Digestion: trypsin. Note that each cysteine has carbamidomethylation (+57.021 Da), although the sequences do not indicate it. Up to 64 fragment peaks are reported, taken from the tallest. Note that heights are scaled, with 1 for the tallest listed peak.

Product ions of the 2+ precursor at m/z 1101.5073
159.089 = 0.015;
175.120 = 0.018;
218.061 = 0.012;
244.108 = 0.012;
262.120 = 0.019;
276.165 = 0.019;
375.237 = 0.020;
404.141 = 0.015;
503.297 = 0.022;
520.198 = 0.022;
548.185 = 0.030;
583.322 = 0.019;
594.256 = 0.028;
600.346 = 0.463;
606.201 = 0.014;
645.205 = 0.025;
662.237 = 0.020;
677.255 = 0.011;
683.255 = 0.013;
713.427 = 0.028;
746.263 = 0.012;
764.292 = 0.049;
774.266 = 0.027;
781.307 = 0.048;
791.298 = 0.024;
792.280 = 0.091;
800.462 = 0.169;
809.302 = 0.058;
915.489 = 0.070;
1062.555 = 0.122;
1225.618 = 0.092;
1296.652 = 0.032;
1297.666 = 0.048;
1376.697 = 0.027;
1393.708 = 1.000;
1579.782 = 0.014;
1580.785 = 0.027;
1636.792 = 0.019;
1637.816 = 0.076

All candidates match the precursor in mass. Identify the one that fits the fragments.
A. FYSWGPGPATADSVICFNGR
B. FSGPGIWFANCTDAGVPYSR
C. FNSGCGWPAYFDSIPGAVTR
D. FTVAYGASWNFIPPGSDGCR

FNSGCGWPAYFDSIPGAVTR, candidate C.

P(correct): 99%
Peak assignments: 175.120 y1, 218.061 int. GC, 244.108 b2-18, 262.120 b2, 276.165 y2, 375.237 y3, 404.141 int. CGW, 503.297 y5, 548.185 b5-18, 583.322 y6-17, 594.256 int. PAYFD, 600.346 y6, 606.201 b6-17, 713.427 y7, 781.307 a7, 791.298 b7-18, 792.280 b7-17, 800.462 y8, 809.302 b7, 915.489 y9, 1062.555 y10, 1225.618 y11, 1296.652 y12, 1297.666 y12 M+1, 1376.697 y13-17, 1393.708 y13, 1579.782 y14, 1636.792 y15